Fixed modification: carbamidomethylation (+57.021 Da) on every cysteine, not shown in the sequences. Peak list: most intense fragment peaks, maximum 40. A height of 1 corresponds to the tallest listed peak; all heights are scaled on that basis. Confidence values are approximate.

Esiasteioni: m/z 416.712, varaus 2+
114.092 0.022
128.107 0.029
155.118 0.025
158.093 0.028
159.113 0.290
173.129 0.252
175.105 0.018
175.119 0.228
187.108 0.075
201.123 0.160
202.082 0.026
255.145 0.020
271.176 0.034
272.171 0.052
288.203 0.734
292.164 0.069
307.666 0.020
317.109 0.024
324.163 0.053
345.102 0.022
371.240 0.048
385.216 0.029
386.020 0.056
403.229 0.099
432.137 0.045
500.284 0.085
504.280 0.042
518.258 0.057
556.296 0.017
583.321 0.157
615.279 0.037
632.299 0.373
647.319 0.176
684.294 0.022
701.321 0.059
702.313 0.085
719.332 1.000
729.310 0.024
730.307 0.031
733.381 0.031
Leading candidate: ISNDDIR
Confidence: 0.99
Not ruled out: nothing close
Monoisotopic mass: 831.4086 Da; Matched intensity: 69%; Bond coverage: 6 of 6; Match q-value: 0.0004; Taxon: Burkholderia thailandensis; Measured neutral mass: 831.409 Da
Peak assignments: y1-NH3 at 158.093, a2 at 173.129, y1 at 175.119, b2 at 201.123, internal-SN at 202.082, y2-NH3 at 271.176, y2 at 288.203, internal-SND at 317.109, internal-NDD at 345.102, y3-H2O at 385.216, y3 at 403.229, internal-SNDD at 432.137, y4 at 518.258, y5-NH3 at 615.279, y5 at 632.299, y6-H2O at 701.321, y6 at 719.332

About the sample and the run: Organisms in this study: Homo sapiens and Burkholderia thailandensis. The study applies BONCAT labelling (azidonorleucine incorporated through an engineered methionyl-tRNA synthetase, then biotin click chemistry and streptavidin enrichment) to Burkholderia thailandensis. It profiles the bacterial proteome during infection of A549 human lung epithelial cells and compares it with bacterial monoculture in LB. Input lysates and enriched eluates were analysed, with three biological replicates per condition for the quantitative comparison. Conditions of this sample: extract: total lysate (input); fraction: gel band 10. The peptides come from proteins digested with trypsin. Acquisition was done on Q Exactive.